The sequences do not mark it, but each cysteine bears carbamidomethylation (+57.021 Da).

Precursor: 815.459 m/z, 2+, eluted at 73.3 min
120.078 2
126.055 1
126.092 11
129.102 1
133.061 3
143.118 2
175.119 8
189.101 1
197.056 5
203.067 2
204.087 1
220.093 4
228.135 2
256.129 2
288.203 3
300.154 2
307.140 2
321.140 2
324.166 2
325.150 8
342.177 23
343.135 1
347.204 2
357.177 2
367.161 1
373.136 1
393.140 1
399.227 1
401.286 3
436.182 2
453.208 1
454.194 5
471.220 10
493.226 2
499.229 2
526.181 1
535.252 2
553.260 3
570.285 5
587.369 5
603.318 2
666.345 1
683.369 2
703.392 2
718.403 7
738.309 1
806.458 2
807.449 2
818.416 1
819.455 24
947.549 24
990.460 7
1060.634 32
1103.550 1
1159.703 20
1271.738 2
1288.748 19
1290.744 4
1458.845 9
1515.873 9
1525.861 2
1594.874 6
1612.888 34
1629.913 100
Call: NGK(ac)EVLKTMWLLR
Confidence: strong, 90%
PTMs: acetylation on K3; Chemical formula: C74H124N20O19S; Calculated mass: 1628.9072 Da; Bond coverage: 12 of 12; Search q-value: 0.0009; Protein match: Avidin (AVD, P02701); Location: 112-124; Order not fixed by the main ion series: none
Fragment assignments: 175.119 [y1]; 288.203 [y2]; 401.286 [y3]; 587.369 [y4]; 718.403 [y5]; 819.455 [y6]; 947.549 [y7]; 1060.634 [y8]; 1159.703 [y9]; 1288.748 [y10]; 1458.845 [y11]; 1515.873 [y12]; 342.177 [b3]; 471.220 [b4]; 570.285 [b5]; 683.369 [b6]; 324.166 [b3-H2O]; 325.150 [b3-NH3]; 453.208 [b4-H2O]; 454.194 [b4-NH3]; 553.260 [b5-NH3]; 666.345 [b6-NH3]; 806.458 [prec-H2O++]; 1629.913 [prec]; 228.135 [int GK(ac)]; 300.154 [int K(ac)E]; 357.177 [int GK(ac)E]; 399.227 [int K(ac)EV]; 126.092 [imm. K(ac)-NH3]; 143.118 [imm. K(ac)]

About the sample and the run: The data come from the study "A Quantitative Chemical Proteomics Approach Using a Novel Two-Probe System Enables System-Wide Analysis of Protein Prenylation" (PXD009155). The study's record names Homo sapiens and Mus musculus. Proteolysis: trypsin. Instrument of acquisition: Q Exactive.